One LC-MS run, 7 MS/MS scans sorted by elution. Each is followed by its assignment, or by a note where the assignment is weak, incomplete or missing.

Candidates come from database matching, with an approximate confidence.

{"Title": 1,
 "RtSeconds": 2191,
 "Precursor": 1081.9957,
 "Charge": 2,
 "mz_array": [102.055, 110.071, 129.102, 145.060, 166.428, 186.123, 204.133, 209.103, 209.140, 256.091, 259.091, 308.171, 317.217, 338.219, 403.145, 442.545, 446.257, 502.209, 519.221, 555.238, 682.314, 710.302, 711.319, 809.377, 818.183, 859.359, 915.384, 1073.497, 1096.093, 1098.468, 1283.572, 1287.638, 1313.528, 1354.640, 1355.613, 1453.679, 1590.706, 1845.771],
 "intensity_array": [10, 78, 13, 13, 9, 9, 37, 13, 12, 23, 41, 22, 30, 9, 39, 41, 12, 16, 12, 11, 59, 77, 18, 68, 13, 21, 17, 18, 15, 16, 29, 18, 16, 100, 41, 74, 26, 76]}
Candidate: GSEEVAHVASVSANNDQEIGK and a sodium ion in place of a proton (+21.982 Da), position not fixed by the fragments, 0.90
Protein: Chaperonin GroEL (groEL, A0AA87TFM2); Measured neutral mass: 2161.977 Da
Peak assignments:
204.13  y(2)
317.22  y(3)
446.26  y(4)
711.32  y(6)
1283.57  y(12)
1354.64  y(13)
1453.68  y(14)
1590.71  y(15)
145.06  b(2)
403.15  b(4)
502.21  b(5)
710.30  b(7)
809.38  b(8)
859.36  b(17)²⁺
129.10  y(1)-H2O
186.12  y(2)-H2O
256.09  b(3)-H2O
555.24  b(6)-H2O
915.38  b(18)-NH3²⁺
682.31  a(7)
1073.50  precursor-NH3²⁺
209.10  int. AH
259.09  int. EE
308.17  int. VAH
102.06  immonium E
110.07  immonium H

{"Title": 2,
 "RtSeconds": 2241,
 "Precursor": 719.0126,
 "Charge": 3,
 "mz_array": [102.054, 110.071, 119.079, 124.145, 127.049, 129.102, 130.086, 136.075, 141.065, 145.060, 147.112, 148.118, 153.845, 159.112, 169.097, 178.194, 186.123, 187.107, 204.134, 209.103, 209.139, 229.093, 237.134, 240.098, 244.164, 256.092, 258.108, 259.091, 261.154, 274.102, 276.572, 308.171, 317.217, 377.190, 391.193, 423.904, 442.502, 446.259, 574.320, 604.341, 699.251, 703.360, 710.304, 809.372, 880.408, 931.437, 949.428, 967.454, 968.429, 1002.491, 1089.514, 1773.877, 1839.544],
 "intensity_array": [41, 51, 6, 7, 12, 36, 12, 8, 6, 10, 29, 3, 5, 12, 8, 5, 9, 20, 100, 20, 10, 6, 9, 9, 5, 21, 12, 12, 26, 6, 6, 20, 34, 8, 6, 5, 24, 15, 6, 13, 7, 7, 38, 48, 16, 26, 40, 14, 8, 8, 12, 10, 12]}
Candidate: unassigned
Measured neutral mass: 2154.016 Da

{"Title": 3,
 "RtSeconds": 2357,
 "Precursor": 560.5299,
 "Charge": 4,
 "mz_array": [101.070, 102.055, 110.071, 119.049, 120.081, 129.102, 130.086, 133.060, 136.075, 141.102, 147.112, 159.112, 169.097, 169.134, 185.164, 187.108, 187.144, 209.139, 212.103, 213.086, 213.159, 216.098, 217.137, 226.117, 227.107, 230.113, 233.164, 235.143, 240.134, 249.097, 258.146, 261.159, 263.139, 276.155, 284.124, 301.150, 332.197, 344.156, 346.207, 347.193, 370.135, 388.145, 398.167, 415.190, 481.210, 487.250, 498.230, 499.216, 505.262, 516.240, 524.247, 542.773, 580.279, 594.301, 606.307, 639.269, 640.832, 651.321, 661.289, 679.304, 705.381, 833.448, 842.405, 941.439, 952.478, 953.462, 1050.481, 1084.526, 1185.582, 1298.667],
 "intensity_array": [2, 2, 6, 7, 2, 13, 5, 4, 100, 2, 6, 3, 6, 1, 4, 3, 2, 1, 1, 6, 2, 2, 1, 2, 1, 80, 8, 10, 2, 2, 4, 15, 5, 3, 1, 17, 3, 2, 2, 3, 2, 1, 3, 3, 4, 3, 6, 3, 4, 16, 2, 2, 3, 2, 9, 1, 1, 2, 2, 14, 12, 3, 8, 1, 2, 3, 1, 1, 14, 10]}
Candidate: KN(deam)GNTYYVLTNQHVTGTAEK, 0.95
Modified residues: deamidation on N2; Calculated mass: 2238.0917 Da; Mass error: -0.5 ppm; Explained intensity: 79%; Protein: Peptidase Do (HMPREF9195_00535, A0AA87NSB3); Measured neutral mass: 2238.090 Da
Peak assignments:
147.11  y(1)
276.16  y(2)
347.19  y(3)
505.26  y(5)
606.31  y(6)
705.38  y(7)
1084.53  y(10)
542.77  y(10)²⁺
1185.58  y(11)
1298.67  y(12)
301.15  b(3)
415.19  b(4)
516.24  b(5)
679.30  b(6)
941.44  b(8)
129.10  y(1)-H2O
130.09  y(1)-NH3
258.15  y(2)-H2O
487.25  y(5)-H2O
952.48  y(9)-H2O
953.46  y(9)-NH3
640.83  y(12)-H2O²⁺
226.12  b(2)-H2O
284.12  b(3)-NH3
398.17  b(4)-NH3
498.23  b(5)-H2O
499.22  b(5)-NH3
661.29  b(6)-H2O
185.16  int. VL-CO
212.10  int. GTA-H2O
213.16  int. VL
216.10  int. NT
230.11  int. GTA
235.14  int. YV-CO
263.14  int. YV
344.16  int. TNQ
388.15  int. N(deam)GNT
101.07  immonium Q
102.06  immonium E
110.07  immonium H
136.08  immonium Y

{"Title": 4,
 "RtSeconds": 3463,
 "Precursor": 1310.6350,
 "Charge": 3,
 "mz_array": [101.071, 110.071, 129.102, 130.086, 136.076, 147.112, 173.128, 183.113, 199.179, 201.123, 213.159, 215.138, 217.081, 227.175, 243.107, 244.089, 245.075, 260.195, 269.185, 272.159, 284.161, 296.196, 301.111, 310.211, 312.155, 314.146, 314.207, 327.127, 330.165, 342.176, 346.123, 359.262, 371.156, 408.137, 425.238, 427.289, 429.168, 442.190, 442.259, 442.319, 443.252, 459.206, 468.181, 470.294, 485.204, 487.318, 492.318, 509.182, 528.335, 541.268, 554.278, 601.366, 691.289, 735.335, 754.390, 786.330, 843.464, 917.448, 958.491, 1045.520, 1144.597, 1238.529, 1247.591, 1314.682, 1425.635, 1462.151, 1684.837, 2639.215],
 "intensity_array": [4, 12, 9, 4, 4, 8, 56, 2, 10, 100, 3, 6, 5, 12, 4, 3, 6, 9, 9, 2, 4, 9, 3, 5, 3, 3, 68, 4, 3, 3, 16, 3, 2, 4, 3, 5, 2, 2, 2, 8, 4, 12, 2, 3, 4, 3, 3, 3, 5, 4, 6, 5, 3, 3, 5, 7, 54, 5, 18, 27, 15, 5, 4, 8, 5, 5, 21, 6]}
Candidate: TVLLTDEYAGQDGASQSLADAHPSADAVVSN(deam)GNANQVIK via the M+2 peak, 0.90
Modified residues: deamidation on N31; Calculated mass: 3926.8770 Da; Explained intensity: 86%; Protein: Glycine reductase complex component B alpha and beta (HMPREF9195_00487, A0AA87TFS1); Measured neutral mass: 3928.883 Da (M+2 peak)
Peak assignments:
147.11  y(1)
260.20  y(2)
359.26  y(3)
487.32  y(4)
601.37  y(5)
843.46  y(8)
958.49  y(9)
1045.52  y(10)
1144.60  y(11)
1314.68  y(13)
1684.84  y(17)
1247.59  y(25)²⁺
201.12  b(2)
314.21  b(3)
427.29  b(4)
528.34  b(5)
129.10  y(1)-H2O
130.09  y(1)-NH3
470.29  y(4)-NH3
183.11  b(2)-H2O
296.20  b(3)-H2O
754.39  b(7)-H2O
917.45  b(8)-H2O
173.13  a(2)
199.18  int. LL-CO
213.16  int. VL
215.14  int. LT
217.08  int. TD
227.18  int. LL
243.11  int. NQ
244.09  int. QD
245.08  int. DE
272.16  int. SLA
301.11  int. GQD
312.16  int. LTD-H2O
314.15  int. ANQ
330.17  int. LTD
342.18  int. NQV
346.12  int. TDE
371.16  int. PSAD
408.14  int. DEY
442.19  int. PSADA
459.21  int. LTDE
509.18  int. TDEY
101.07  immonium Q
110.07  immonium H
136.08  immonium Y

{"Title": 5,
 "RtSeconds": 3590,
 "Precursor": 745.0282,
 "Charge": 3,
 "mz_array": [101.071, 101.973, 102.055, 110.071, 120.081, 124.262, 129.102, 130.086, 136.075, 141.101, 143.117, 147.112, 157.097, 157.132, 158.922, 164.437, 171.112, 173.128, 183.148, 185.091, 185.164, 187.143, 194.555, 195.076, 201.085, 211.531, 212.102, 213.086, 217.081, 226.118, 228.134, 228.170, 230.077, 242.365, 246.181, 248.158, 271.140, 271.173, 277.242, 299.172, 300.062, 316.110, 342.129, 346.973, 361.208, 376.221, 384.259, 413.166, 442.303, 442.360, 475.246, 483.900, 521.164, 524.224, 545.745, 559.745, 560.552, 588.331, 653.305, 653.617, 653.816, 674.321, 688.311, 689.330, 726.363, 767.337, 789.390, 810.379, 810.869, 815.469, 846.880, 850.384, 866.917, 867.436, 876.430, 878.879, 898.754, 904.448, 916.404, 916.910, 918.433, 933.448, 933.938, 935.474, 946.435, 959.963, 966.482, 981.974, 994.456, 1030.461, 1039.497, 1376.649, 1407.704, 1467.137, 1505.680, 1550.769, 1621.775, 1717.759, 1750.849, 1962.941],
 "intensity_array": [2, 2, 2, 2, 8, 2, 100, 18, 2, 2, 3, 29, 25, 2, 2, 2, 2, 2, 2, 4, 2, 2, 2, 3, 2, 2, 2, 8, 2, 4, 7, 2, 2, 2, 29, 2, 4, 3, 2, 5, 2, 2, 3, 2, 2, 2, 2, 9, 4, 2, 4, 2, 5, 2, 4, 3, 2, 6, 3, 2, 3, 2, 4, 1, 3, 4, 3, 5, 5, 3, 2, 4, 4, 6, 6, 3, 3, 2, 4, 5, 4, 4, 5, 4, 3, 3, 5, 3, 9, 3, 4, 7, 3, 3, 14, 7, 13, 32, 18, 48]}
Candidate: unidentified
Measured neutral mass: 2232.063 Da

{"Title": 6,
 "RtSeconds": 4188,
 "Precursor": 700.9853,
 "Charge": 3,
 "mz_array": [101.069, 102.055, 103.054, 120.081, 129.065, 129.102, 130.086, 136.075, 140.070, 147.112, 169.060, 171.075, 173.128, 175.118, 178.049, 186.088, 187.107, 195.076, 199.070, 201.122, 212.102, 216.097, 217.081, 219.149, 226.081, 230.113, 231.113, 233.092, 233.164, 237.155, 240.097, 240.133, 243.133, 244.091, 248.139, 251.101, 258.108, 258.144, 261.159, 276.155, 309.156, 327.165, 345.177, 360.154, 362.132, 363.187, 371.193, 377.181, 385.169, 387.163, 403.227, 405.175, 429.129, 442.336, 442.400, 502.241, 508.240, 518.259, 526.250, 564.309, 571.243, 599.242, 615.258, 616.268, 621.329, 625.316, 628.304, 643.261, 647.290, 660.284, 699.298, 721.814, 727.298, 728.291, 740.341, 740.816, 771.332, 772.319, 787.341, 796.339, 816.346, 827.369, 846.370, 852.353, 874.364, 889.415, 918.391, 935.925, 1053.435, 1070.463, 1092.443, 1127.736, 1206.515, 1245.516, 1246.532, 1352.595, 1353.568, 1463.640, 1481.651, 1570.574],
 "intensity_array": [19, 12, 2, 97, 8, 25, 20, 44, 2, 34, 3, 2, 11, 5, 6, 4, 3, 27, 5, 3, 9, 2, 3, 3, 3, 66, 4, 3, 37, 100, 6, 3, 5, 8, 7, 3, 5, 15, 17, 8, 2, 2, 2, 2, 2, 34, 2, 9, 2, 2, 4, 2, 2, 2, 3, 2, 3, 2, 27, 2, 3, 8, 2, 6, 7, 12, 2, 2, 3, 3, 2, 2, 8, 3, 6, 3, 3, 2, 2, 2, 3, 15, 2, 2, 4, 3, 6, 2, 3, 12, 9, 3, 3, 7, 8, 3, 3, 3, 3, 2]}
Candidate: TQFIEQFINESDVYSEK plus an aluminium ion in place of three protons (+23.958 Da), site not determined, 0.90
Protein: Arginine deiminase (arcA, A0AA87TEY8); Measured neutral mass: 2099.934 Da
Peak assignments:
147.11  y(1)
276.16  y(2)
363.19  y(3)
526.25  y(4)
625.32  y(5)
740.34  y(6)
827.37  y(7)
1070.46  y(9)
230.11  b(2)
377.18  b(3)
643.26  b(5)
918.39  b(7)
129.10  y(1)-H2O
130.09  y(1)-NH3
258.14  y(2)-H2O
345.18  y(3)-H2O
508.24  y(4)-H2O
1053.44  y(9)-NH3
212.10  b(2)-H2O
360.15  b(3)-NH3
199.07  int. ES-H2O
216.10  int. NE-CO
217.08  int. ES
226.08  int. NE-H2O
233.09  int. YS-H2O
233.16  int. FI-CO
244.09  int. NE
251.10  int. YS
261.16  int. FI
101.07  immonium Q
102.06  immonium E
120.08  immonium F
136.08  immonium Y
231.11  b(2) iso1

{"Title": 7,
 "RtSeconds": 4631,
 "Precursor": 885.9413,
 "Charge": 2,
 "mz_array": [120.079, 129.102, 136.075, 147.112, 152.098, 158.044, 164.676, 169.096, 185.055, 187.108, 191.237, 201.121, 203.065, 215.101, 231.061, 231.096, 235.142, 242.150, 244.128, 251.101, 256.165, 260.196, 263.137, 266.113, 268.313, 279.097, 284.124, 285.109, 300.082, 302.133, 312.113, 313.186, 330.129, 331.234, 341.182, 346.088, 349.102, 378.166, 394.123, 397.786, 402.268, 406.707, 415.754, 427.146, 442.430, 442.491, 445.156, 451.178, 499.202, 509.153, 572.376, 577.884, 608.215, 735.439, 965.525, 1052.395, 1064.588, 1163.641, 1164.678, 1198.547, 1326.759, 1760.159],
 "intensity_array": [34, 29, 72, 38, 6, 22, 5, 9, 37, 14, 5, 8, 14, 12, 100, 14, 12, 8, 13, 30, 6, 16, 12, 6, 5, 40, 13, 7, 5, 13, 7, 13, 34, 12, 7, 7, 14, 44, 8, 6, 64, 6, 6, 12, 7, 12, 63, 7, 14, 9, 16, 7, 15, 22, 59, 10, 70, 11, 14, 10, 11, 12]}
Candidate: N(deam)DVDYVVTEYGIAALK, 0.98
Modified residues: deamidation on N1; Calculated mass: 1769.8723 Da; Mass error: -2.4 ppm; Explained intensity: 72%; Protein: 4-hydroxybutyrate CoA-transferase (HMPREF9195_01873, A0AA87NTL5); Measured neutral mass: 1769.868 Da
Peak assignments:
147.11  y(1)
260.20  y(2)
331.23  y(3)
402.27  y(4)
572.38  y(6)
735.44  y(7)
965.53  y(9)
1064.59  y(10)
231.06  b(2)
330.13  b(3)
445.16  b(4)
608.22  b(5)
129.10  y(1)-H2O
312.11  b(3)-H2O
427.15  b(4)-H2O
203.07  a(2)
302.13  a(3)
187.11  int. DV-CO
201.12  int. VT
215.10  int. DV
231.10  int. TE
235.14  int. YV-CO
242.15  int. GIA
251.10  int. DY-CO
256.17  int. IAA
263.14  int. YV
279.10  int. DY
313.19  int. GIAA
378.17  int. VDY
451.18  int. TEYG
136.08  immonium Y

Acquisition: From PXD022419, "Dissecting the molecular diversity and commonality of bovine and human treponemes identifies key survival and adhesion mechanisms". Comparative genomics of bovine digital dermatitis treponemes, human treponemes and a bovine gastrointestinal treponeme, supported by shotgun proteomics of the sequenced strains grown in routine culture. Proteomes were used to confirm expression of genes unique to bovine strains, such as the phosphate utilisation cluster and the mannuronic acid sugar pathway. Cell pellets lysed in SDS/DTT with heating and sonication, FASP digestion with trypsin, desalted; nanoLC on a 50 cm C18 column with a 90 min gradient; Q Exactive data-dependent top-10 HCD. Conditions of this sample: material: cell pellet. Digestion of the proteins employed trypsin. Spectra from Q Exactive.